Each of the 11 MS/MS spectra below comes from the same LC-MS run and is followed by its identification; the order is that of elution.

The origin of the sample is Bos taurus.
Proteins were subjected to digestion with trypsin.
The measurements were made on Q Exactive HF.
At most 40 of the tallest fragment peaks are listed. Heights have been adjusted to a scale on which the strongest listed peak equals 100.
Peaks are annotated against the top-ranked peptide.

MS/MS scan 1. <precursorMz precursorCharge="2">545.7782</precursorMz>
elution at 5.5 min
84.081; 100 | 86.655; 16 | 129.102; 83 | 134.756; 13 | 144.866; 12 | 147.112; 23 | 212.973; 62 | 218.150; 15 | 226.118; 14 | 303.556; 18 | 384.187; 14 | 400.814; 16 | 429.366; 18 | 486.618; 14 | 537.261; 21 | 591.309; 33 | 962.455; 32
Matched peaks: 84.081 K-NH3 immonium, 129.102 y1-H2O, 147.112 y1, 218.150 y2, 226.118 b2-H2O, 537.261 p-NH3++, 591.309 y7, 962.455 y11
Rank 1: KDANASASGAAK 90%

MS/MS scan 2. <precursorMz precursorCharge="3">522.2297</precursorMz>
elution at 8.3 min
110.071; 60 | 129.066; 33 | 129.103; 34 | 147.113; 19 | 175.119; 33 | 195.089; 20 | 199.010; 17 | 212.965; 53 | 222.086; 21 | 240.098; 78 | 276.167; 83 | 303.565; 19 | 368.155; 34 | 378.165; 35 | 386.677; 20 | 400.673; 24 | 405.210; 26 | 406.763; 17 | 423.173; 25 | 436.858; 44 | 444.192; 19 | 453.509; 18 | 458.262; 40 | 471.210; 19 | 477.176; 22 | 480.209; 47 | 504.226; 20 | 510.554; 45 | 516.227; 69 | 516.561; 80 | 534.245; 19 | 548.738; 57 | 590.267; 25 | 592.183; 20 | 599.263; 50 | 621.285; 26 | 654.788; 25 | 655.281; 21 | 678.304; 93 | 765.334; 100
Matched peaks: 110.071 H immonium, 175.119 y1, 195.089 HG internal, 222.086 b2-H2O, 240.098 b2, 276.167 y2, 368.155 b3, 400.673 b7++, 405.210 y3, 444.192 b8++, 471.210 y9-H2O++, 480.209 y9++, 516.227 b10++, 516.561 p-NH3+++, 534.245 y4, 548.738 y10++, 590.267 y11-H2O++, 599.263 y11++, 621.285 y5, 654.788 y12-NH3++, 678.304 y6, 765.334 y7
Rank 1: (pyro)-QQQTHGHSGSEETR 99%

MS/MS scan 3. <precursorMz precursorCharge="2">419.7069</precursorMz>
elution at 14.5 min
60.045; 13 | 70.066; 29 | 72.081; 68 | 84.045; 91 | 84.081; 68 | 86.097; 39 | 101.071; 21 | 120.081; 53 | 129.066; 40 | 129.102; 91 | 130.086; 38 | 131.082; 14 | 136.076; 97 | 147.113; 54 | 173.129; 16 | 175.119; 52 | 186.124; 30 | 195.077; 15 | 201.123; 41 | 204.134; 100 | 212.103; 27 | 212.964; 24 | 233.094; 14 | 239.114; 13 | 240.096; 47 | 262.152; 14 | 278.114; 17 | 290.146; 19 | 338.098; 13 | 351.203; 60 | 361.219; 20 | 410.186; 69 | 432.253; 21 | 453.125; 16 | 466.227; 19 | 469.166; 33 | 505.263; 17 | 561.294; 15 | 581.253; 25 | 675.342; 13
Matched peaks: 60.045 S immonium, 72.081 V immonium, 84.045 E-H2O immonium, 136.076 Y immonium, 175.119 y1, 262.152 y2, 278.114 b2, 361.219 y3, 432.253 y4, 561.294 y5, 675.342 y6
Rank 1: YNEAVSR 99%

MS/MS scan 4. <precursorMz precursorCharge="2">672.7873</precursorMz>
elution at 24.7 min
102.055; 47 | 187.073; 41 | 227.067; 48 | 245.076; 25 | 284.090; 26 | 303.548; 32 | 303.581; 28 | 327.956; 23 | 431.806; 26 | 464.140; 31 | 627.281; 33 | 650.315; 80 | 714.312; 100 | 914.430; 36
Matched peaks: 102.055 a1, 187.073 GE internal, 227.067 b2-H2O, 245.076 b2, 284.090 b3-H2O, 627.281 y5, 650.315 y6-CH4SO, 714.312 y6, 914.430 y8
Rank 1: EDGESISSM(ox)M(ox)VK 90%

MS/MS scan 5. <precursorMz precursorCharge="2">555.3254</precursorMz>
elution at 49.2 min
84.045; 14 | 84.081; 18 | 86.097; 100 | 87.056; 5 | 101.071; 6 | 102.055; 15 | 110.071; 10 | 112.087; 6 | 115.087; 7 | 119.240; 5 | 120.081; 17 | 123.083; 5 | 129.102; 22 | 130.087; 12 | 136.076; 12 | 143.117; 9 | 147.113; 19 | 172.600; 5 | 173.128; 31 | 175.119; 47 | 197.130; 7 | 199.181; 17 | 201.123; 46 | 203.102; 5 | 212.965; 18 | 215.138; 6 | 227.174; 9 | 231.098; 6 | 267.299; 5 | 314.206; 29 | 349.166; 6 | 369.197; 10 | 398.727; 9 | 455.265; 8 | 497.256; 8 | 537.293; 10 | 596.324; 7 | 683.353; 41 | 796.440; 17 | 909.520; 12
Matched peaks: 84.045 Q-NH3 immonium, 86.097 L/I immonium, 101.071 Q immonium, 110.071 H immonium, 112.087 R-NH3 immonium, 173.128 a2, 175.119 y1, 199.181 LL-CO internal, 201.123 b2, 227.174 LL internal, 314.206 b3, 369.197 y3, 398.727 y7++, 455.265 y8++, 497.256 y4, 596.324 y5, 683.353 y6, 796.440 y7, 909.520 y8
Rank 1: SLLLSVQHGR 99%

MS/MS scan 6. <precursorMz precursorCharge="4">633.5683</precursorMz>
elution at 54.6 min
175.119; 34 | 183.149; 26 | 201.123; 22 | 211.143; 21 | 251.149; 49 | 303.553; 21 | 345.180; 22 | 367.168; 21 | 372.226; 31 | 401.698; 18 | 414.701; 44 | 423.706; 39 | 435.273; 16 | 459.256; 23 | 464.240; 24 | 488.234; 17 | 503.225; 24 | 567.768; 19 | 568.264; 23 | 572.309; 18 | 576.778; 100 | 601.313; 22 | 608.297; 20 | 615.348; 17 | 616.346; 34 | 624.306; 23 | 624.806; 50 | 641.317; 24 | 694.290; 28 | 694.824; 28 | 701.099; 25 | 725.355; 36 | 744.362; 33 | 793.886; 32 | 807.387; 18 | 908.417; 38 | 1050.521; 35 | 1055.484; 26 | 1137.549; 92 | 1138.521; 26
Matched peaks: 251.149 b2, 372.226 y3, 414.701 b7-H2O++, 423.706 b7++, 464.240 b8-H2O++, 572.309 b10++, 608.297 b5, 694.824 y13++, 725.355 y6, 744.362 y14++, 793.886 y15++
Rank 1: LHDEIHTVVVSSSGPTFSHEPQK 90%
Looks chimeric with: IPFTLSM(ox)NNGR [z=2] - 175.119 y1, 211.143 b2, 459.256 b4, 694.290 y6, 908.417 y8, 1055.484 y9

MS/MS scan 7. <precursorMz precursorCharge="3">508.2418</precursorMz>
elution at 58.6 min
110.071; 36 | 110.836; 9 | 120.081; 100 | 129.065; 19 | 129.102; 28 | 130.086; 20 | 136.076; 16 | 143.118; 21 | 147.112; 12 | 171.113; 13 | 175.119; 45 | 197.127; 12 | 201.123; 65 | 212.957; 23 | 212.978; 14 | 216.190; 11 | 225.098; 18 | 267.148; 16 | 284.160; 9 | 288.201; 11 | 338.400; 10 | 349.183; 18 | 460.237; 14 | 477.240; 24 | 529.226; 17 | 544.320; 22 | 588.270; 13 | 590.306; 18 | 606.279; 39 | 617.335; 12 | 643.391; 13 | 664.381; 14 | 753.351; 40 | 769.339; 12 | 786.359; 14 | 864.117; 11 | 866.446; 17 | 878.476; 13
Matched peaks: 120.081 F immonium, 175.119 y1, 349.183 y3, 477.240 y4, 529.226 b5, 588.270 y5-H2O, 606.279 y5, 753.351 y6, 866.446 y7
Rank 1: DGENLQLFEQSSR 99%

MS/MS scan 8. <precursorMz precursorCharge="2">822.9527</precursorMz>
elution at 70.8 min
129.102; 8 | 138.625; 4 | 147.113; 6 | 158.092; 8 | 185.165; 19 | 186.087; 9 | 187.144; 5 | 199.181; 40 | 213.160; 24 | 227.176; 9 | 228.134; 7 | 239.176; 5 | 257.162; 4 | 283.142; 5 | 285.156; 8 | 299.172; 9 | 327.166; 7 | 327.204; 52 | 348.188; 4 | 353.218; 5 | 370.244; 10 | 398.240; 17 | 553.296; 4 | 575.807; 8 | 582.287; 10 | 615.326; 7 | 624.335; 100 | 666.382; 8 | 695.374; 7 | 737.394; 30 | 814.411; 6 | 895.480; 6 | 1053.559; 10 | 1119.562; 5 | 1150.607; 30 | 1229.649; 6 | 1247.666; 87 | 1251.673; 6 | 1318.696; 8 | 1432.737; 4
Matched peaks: 129.102 y1-H2O, 147.113 y1, 158.092 NA-CO internal, 185.165 a2, 186.087 NA internal, 199.181 LI-CO internal, 213.160 b2, 227.176 LI internal, 228.134 LN internal, 283.142 NAP internal, 299.172 LNA internal, 327.204 b3, 348.188 y3, 370.244 a4, 398.240 b4, 553.296 PPGTSL internal, 575.807 y11++, 582.287 y5, 615.326 y12-H2O++, 624.335 y12++, 695.374 y6, 895.480 y8, 1053.559 y10, 1150.607 y11, 1229.649 y12-H2O, 1247.666 y12, 1318.696 y13, 1432.737 y14
Rank 1: VLNAPPGTSLISFSNK 99%

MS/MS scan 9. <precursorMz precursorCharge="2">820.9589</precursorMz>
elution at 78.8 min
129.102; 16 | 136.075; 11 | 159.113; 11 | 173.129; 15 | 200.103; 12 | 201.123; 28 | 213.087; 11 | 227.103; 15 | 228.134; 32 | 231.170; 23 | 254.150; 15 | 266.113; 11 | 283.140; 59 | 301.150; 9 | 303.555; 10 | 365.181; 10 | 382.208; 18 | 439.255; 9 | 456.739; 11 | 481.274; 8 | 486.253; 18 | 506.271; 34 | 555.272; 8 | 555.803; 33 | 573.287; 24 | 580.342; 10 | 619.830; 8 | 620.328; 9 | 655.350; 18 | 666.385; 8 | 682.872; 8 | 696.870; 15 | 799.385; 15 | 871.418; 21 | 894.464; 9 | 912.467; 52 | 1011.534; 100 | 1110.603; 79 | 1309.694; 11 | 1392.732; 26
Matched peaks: 173.129 TV-CO internal, 200.103 QA internal, 201.123 TV internal, 227.103 b2-NH3, 228.134 VQ internal, 231.170 y2, 283.140 QAT-H2O internal, 301.150 QAT internal, 439.255 PEIV internal, 456.739 b8++, 486.253 b4, 506.271 b9++, 555.272 b5-H2O, 555.803 b10++, 573.287 b5, 619.830 b11++, 620.328 b11++ isotope, 655.350 b12++, 666.385 PEIVVQ internal, 696.870 b13-H2O++, 799.385 b7, 894.464 b8-H2O, 912.467 b8, 1011.534 b9, 1110.603 b10, 1309.694 b12, 1392.732 b13-H2O
Rank 1: KDIESPEIVVQATVL 99%

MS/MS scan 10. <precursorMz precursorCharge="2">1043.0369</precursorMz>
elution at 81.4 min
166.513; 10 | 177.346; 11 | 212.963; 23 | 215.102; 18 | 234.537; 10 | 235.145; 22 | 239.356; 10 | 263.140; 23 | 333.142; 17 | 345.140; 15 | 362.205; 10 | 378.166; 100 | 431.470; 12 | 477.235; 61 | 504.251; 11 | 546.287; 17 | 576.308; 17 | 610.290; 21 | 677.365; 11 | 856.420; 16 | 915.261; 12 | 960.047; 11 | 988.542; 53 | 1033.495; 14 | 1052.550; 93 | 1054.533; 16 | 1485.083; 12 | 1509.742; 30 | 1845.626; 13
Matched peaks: 215.102 b2, 235.145 VY-CO internal, 263.140 VY internal, 345.140 TDQ internal, 362.205 y3, 378.166 b3, 477.235 b4, 546.287 y5-CH4SO, 576.308 b5, 610.290 y5, 856.420 y7, 988.542 y9-CH4SO, 1052.550 y9, 1509.742 y13
Rank 1: DVYVVTDQIPVFVTM(ox)SQK 90%

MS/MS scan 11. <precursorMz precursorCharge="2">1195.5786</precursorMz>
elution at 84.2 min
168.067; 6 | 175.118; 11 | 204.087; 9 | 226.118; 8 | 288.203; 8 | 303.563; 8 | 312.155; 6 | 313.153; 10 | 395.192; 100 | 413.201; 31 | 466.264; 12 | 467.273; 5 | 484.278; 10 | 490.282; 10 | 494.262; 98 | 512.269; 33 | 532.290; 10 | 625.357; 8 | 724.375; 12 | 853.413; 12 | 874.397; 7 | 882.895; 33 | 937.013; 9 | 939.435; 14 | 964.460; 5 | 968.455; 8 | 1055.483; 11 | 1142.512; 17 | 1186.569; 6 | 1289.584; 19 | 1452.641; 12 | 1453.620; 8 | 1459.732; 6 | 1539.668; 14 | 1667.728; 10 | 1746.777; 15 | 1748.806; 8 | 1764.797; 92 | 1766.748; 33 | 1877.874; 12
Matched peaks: 175.118 y1, 288.203 y2, 312.155 b3-NH3, 413.201 b4-NH3, 490.282 y4, 724.375 y6, 968.455 y8, 1055.483 y9, 1142.512 y10, 1289.584 y11
Rank 1: QTVTLLPGGSFFSSDESFAMIR 90%